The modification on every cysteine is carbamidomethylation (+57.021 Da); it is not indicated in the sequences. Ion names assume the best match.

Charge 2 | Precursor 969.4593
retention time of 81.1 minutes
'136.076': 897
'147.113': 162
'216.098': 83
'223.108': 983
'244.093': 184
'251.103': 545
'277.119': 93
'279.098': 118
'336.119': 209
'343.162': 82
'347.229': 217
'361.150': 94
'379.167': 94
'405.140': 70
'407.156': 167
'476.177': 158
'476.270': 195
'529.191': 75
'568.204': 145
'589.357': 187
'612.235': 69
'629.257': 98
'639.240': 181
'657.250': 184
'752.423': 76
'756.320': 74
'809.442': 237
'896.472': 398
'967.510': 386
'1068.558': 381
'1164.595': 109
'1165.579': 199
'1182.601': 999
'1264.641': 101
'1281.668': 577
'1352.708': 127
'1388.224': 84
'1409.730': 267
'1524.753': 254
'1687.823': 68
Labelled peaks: 147.113 (y1 +K), 347.229 (y3 +SI), 476.270 (y4 +E), 589.357 (y5 +L), 752.423 (y6 +Y), 809.442 (y7 +G), 896.472 (y8 +S), 967.510 (y9 +A), 1068.558 (y10 +T), 1182.601 (y11 +N), 1281.668 (y12 +V), 1352.708 (y13 +A), 1409.730 (y14 +G), 1524.753 (y15 +D), 1687.823 (y16 +Y), 251.103 (b2 +SY), 529.191 (b4 +YD), 657.250 (b6 +GA), 756.320 (b7 +V), 1164.595 (y11-H2O), 1165.579 (y11-NH3), 1264.641 (y12-NH3), 568.204 (b5-H2O), 639.240 (b6-H2O), 223.108 (a2), 629.257 (a6), 216.098 (NT internal), 244.093 (DGA internal), 279.098 (YD internal), 336.119 (YDG internal), 343.162 (DGAV internal), 407.156 (YDGA internal), 136.076 (immonium Y)
Match: SYYDGAVNTASGYLESIK
Confidence in the match: 99%
Not ruled out: -
Modifications: none; Mass error: -0.7 ppm; Matched intensity: 93%; Cleavages seen: 15 of 17; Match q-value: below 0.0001; Species: Dicentrarchus labrax; Measured neutral mass: 1936.904 Da

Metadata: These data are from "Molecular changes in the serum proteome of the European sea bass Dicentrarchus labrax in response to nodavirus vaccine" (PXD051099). Sample species: Dicentrarchus labrax. Experimental condition: material: blood serum. The sample was digested using trypsin. Acquisition instrument: Orbitrap Exploris 480.